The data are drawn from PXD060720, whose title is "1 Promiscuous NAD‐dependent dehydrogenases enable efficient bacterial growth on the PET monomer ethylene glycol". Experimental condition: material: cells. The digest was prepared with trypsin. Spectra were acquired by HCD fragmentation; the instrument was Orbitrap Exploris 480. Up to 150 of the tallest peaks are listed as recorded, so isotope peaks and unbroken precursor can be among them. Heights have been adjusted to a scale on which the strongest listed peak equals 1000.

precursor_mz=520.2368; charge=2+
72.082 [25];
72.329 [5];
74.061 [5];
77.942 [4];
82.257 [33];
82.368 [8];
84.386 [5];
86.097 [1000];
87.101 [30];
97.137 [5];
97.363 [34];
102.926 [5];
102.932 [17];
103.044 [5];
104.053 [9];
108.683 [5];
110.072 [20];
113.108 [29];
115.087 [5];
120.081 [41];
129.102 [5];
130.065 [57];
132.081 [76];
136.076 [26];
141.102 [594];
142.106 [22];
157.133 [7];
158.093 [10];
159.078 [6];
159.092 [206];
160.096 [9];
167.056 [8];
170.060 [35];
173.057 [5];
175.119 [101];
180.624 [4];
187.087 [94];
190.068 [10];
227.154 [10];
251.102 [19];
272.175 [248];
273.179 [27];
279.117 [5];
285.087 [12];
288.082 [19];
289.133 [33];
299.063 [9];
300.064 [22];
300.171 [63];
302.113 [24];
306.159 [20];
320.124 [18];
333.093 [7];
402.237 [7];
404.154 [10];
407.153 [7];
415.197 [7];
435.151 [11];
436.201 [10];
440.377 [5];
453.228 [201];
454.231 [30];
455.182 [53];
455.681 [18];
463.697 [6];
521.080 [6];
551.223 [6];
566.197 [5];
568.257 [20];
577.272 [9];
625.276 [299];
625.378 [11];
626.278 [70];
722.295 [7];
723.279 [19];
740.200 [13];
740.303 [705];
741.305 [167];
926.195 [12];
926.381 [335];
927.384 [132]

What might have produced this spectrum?
IWDGDFMR [confident]

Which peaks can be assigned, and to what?
175.119: y(1) +R | 306.159: y(2) +M | 453.228: y(3) +F | 568.257: y(4) +D | 625.276: y(5) +G | 740.303: y(6) +D | 926.381: y(7) +W | 463.697: y(7)++ | 300.171: b(2) +IW | 415.197: b(3) +D | 158.093: y(1)-NH3 | 289.133: y(2)-NH3 | 436.201: y(3)-NH3 | 551.223: y(4)-NH3 | 722.295: y(6)-H2O | 723.279: y(6)-NH3 | 455.182: y(7)-NH3++ | 272.175: a(2) | 173.057: DG internal | 279.117: FM internal | 288.082: DGD internal | 302.113: WD internal | 320.124: GDF internal | 435.151: DGDF internal | 86.097: Imm-L/I | 104.053: Imm-M | 120.081: Imm-F | 159.092: Imm-W | 87.101: Imm-L/I 13C | 160.096: Imm-W 13C | 273.179: a(2) 13C | 454.231: y(3) 13C | 455.681: y(7)-NH3++ 13C | 626.278: y(5) 13C | 741.305: y(6) 13C | 927.384: y(7) 13C

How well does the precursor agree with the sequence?
Since the calculated m/z is 520.2369, the error works out to -0.2 ppm.

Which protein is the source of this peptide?
Phosphoribosylaminoimidazole-succinocarboxamide synthase (purC, A1B601), residues 184 to 191.

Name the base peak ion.
m/z 86.097 = Imm-L/I; the immonium ion of leucine or isoleucine.